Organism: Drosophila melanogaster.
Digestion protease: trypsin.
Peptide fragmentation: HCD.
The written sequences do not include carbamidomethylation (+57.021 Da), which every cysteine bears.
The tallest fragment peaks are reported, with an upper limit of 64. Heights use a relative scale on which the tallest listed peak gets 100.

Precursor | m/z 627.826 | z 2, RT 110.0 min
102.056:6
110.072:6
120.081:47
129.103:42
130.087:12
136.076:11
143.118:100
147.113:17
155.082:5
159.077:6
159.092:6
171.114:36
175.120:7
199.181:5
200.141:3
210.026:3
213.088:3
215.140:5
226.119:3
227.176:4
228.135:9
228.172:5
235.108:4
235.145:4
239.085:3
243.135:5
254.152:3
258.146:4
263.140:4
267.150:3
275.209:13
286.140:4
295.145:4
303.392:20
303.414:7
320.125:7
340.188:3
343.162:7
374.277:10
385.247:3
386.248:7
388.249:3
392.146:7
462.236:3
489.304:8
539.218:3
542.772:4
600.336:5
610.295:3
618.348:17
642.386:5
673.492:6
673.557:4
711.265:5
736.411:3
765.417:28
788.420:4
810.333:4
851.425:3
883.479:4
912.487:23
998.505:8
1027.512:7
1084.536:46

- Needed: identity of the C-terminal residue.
  The residue is lysine (K).

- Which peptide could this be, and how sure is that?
  * GLGDFFEDVKK | 0.99

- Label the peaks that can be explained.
  immonium E at 102.06; immonium F at 120.08; y1-H2O at 129.10; y1-NH3 at 130.09; a2 at 143.12; y1 at 147.11; b2 at 171.11; a3 at 200.14; b3 at 228.14; int. VK at 228.17; int. FF-CO at 267.15; y2 at 275.21; int. LGD at 286.14; int. FF at 295.15; int. GDF at 320.13; b4 at 343.16; y3 at 374.28; int. FED at 392.15; y4 at 489.30; int. DFFE at 539.22; y9(2+) at 542.77; y5-H2O at 600.34; y5 at 618.35; y6 at 765.42; y7 at 912.49; y8 at 1027.51; y9 at 1084.54